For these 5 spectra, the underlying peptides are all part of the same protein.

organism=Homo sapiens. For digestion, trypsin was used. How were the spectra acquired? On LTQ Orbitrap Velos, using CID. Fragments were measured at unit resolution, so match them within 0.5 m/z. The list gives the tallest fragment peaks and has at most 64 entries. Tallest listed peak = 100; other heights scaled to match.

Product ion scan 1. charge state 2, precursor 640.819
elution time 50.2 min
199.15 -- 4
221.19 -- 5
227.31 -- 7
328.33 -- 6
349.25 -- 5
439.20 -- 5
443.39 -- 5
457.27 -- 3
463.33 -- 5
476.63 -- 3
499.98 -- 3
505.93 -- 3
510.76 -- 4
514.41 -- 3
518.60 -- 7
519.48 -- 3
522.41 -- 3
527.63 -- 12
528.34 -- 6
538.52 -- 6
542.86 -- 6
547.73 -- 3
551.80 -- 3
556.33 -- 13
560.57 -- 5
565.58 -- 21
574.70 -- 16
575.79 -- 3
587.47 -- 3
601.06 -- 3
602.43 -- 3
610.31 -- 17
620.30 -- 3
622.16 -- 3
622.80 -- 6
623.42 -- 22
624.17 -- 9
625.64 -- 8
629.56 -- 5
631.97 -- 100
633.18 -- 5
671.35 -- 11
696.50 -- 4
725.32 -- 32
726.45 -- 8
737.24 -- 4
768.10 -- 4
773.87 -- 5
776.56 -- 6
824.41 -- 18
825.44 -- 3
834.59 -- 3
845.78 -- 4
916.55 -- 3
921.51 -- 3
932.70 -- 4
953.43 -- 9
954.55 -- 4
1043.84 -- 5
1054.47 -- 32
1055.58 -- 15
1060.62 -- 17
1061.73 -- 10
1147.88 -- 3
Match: LLTEVDFNKSD - 0.99
Peak assignments:
  221.19 y2
  349.25 y3
  463.33 y4
  610.31 y5
  725.32 y6
  824.41 y7
  953.43 y8
  1054.47 y9
  527.63 y9^2+
  227.31 b2
  328.33 b3
  457.27 b4
  556.33 b5
  671.35 b6
  1060.62 b9
  439.20 b4-18
  199.15 a2
  631.97 parent-18^2+
  726.45 y6 13C
  825.44 y7 13C
  954.55 y8 13C
  1055.58 y9 13C
  1061.73 b9 13C

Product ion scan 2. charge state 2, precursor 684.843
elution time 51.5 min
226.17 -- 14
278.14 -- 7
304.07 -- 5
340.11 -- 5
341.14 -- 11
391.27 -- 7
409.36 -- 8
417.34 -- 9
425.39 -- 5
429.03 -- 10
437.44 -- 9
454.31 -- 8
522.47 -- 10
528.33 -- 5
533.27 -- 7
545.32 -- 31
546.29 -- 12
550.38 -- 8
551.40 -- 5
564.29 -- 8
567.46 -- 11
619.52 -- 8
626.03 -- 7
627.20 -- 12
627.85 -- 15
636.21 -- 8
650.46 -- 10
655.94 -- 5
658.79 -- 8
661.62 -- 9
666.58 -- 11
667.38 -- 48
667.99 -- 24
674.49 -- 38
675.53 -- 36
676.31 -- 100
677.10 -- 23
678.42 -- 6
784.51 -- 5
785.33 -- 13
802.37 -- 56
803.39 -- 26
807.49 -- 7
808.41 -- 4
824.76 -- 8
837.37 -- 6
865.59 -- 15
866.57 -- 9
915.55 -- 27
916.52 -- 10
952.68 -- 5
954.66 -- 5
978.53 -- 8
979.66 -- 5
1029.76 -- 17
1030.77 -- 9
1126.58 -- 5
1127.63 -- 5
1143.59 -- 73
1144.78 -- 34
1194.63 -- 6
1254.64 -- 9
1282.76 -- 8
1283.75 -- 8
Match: PQNNLQEQLER - 0.99
Peak assignments:
  304.07 y2
  417.34 y3
  545.32 y4
  674.49 y5
  802.37 y6
  915.55 y7
  1029.76 y8
  1143.59 y9
  226.17 b2
  340.11 b3
  454.31 b4
  567.46 b5
  952.68 b8
  1194.63 b10
  528.33 y4-17
  784.51 y6-18
  1126.58 y9-17
  1254.64 y10-17
  550.38 b5-17
  678.42 b6-17
  807.49 b7-17
  676.31 parent-18^2+
  546.29 y4 13C
  803.39 y6 13C
  808.41 b7-17 13C
  916.52 y7 13C
  1030.77 y8 13C
  1127.63 y9-17 13C
  1144.78 y9 13C

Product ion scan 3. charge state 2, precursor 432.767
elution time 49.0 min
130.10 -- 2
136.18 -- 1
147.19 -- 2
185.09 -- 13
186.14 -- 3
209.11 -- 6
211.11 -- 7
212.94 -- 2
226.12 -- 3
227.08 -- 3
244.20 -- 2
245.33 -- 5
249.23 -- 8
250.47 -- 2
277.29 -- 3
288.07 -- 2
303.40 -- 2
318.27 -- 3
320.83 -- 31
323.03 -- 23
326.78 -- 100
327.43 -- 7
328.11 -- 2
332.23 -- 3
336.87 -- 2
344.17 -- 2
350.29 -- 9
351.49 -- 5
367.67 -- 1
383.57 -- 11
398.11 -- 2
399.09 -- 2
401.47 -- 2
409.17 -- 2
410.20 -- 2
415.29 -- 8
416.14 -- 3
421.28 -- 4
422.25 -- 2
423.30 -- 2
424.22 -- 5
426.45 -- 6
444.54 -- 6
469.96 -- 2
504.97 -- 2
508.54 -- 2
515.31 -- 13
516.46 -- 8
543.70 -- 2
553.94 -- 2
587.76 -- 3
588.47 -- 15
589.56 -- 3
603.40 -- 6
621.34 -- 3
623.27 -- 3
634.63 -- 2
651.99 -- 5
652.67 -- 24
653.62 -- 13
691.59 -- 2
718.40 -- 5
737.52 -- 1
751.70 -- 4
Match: VIHASLPK - 0.99
Peak assignments:
  147.19 y1
  244.20 y2
  515.31 y5
  652.67 y6
  326.78 y6^2+
  383.57 y7^2+
  350.29 b3
  421.28 b4
  621.34 b6
  718.40 b7
  226.12 y2-18
  249.23 y5-18^2+
  332.23 b3-18
  603.40 b6-18
  185.09 a2

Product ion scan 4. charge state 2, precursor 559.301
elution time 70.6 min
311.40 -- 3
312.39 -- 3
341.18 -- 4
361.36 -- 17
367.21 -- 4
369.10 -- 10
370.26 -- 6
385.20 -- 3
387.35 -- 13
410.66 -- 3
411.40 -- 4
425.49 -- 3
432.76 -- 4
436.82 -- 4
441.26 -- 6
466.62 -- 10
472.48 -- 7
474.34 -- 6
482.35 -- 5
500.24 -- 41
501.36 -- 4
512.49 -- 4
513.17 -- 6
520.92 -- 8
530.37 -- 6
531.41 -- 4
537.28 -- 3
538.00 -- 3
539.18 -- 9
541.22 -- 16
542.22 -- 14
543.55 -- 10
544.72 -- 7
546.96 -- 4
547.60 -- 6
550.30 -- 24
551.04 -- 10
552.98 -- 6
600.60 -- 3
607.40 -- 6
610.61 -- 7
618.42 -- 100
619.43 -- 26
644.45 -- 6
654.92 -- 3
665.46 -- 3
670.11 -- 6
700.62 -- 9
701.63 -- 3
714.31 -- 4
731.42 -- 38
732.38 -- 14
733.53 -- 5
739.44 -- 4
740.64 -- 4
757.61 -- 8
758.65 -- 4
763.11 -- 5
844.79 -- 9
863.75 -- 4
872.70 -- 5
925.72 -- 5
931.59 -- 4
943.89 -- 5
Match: DASLLGSLWR - 0.99
Peak assignments:
  361.36 y2
  474.34 y3
  618.42 y5
  731.42 y6
  844.79 y7
  931.59 y8
  466.62 y8^2+
  387.35 b4
  500.24 b5
  644.45 b7
  757.61 b8
  543.55 y4-18
  369.10 b4-18
  482.35 b5-18
  739.44 b8-18
  550.30 parent-18^2+
  501.36 b5 13C
  619.43 y5 13C
  732.38 y6 13C
  758.65 b8 13C

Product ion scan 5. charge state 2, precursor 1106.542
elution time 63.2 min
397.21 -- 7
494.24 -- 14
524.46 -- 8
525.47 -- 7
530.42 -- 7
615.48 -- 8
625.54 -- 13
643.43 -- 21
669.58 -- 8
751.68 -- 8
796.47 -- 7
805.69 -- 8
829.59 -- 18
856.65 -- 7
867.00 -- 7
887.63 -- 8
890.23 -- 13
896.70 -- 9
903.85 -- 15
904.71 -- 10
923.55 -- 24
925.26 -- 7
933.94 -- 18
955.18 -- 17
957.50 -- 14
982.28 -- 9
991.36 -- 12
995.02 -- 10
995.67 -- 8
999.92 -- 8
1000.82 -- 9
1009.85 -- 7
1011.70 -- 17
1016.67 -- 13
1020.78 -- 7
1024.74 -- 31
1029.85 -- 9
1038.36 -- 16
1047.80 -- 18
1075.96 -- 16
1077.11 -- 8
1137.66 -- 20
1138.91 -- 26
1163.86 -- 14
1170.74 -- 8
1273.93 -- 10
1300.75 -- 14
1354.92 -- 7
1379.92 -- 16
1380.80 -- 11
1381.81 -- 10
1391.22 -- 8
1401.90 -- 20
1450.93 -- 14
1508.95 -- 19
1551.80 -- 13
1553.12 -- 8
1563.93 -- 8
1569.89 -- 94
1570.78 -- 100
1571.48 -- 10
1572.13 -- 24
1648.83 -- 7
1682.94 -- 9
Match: LTSLDIPATYLTGDKTDSEAT - 0.99
Peak assignments:
  923.55 y9
  1024.74 y10
  1137.66 y11
  1300.75 y12
  1401.90 y13
  1569.89 y15
  1682.94 y16
  999.92 y19^2+
  530.42 b5
  643.43 b6
  1011.70 b19^2+
  625.54 b6-18
  1170.74 b11-18
  615.48 a6
  1570.78 y15 13C

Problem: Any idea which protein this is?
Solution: RecQ-like DNA helicase BLM (BLM, P54132).

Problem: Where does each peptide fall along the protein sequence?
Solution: PQNNLQEQLER (5-15), LLTEVDFNKSD (410-420), DASLLGSLWR (420-429), LTSLDIPATYLTGDKTDSEAT (727-747), VIHASLPK (961-968).

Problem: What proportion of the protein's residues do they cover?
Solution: The peptides cover 60 of the 1417 residues, i.e. 4%.